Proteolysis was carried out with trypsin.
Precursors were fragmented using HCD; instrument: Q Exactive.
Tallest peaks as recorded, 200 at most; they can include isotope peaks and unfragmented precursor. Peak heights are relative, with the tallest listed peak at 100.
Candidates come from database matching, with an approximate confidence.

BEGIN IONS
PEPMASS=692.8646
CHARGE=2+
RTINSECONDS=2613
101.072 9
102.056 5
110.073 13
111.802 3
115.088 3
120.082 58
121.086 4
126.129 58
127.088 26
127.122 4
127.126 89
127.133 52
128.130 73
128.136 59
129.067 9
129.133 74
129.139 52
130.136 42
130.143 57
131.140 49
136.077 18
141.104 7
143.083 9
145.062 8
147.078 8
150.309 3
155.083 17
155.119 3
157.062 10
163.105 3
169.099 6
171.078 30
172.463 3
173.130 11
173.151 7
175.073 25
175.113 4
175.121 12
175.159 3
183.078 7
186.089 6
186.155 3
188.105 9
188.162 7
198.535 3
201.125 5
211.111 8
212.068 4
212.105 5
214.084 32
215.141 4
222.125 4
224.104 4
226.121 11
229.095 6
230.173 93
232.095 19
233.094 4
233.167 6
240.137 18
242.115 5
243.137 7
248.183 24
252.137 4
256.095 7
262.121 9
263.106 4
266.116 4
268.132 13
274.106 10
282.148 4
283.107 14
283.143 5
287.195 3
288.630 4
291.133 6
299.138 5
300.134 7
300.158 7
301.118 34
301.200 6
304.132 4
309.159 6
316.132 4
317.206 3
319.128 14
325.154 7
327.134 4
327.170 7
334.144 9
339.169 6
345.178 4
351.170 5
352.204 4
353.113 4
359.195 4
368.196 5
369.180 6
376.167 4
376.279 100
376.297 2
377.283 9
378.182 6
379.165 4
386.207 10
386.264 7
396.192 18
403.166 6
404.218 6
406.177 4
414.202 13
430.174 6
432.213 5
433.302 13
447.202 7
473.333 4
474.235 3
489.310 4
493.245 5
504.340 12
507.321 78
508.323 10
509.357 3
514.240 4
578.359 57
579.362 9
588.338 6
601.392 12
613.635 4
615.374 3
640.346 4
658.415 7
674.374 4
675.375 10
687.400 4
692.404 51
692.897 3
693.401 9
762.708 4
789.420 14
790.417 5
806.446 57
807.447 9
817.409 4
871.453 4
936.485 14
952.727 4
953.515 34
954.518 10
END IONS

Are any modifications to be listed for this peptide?
Yes, this peptide has a TMT 6/10/11-plex tag on K11.

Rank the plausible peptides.
SSGSLFNNAMK(tmt) - secure, 99%

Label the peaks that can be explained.
imm. F 120.08, imm. F iso1 121.09, tag reporter 126.13, tag reporter 127.12, tag reporter 127.13, tag reporter 127.13, tag reporter 128.13, tag reporter 128.14, tag reporter 129.13, tag reporter 129.14, tag reporter 130.14, tag reporter 130.14, tag reporter 131.14, SG internal 145.06, a2 147.08, b2-H2O 157.06, SL-CO internal 173.13, b2 175.07, NA internal 186.09, SL internal 201.13, b3-H2O 214.08, NN internal 229.10, tag ion 230.17, b3 232.10, FN internal 262.12, a4 291.13, NNA internal 300.13, b4-H2O 301.12, b4 319.13, SGSL internal 345.18, FNN internal 376.17, y1 376.28, y1 iso1 377.28, a5 404.22, b5-H2O 414.20, b5 432.21, FNNA internal 447.20, y2-H2O 489.31, y2 507.32, y2 iso1 508.32, y3 578.36, y3 iso1 579.36, y10-H2O²⁺ 640.35, y4-NH3 675.38, y5-NH3 789.42, y5-NH3 iso1 790.42, y5 806.45, y5 iso1 807.45, y6-NH3 936.49, y6 953.52, y6 iso1 954.52

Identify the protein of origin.
Murinoglobulin-1 (Mug1, P28665, Mus musculus), residues 1084 to 1094 (other genes whose proteins hold it: 1).

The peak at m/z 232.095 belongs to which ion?
The ion observed at m/z 232.095 is b3. It represents the first 3 residues (SSG), charge 1+.

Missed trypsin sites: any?
No.